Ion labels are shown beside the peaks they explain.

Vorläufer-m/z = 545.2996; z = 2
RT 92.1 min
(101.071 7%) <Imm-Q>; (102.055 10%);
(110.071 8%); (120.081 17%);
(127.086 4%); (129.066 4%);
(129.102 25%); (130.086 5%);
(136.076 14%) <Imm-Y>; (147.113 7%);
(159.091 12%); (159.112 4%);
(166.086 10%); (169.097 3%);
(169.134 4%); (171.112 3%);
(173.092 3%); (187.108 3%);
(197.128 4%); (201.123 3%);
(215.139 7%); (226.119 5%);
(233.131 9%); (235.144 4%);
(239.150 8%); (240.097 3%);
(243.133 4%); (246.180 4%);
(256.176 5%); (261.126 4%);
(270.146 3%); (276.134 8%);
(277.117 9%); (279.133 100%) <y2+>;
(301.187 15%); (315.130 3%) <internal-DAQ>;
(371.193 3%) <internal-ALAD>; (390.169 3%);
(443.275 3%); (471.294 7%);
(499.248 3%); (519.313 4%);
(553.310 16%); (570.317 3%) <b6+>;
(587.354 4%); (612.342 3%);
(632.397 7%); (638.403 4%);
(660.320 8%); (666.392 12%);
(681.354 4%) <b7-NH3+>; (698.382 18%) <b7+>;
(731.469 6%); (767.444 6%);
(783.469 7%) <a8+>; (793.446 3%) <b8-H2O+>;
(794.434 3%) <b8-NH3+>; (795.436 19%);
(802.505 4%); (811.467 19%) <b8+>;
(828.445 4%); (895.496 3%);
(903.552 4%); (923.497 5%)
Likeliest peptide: KALADAQIPY
How sure: uncertain
Other candidates: none in contention
Precursor neutral mass: 1088.585 Da

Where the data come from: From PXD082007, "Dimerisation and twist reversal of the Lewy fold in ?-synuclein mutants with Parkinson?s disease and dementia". The sample comes from Homo sapiens. The sample: material: brain; extract: sarkosyl-insoluble fraction; method: label-free LC-MS/MS, Q Exactive Plus. The digestion used trypsin. Peptides were fragmented with HCD.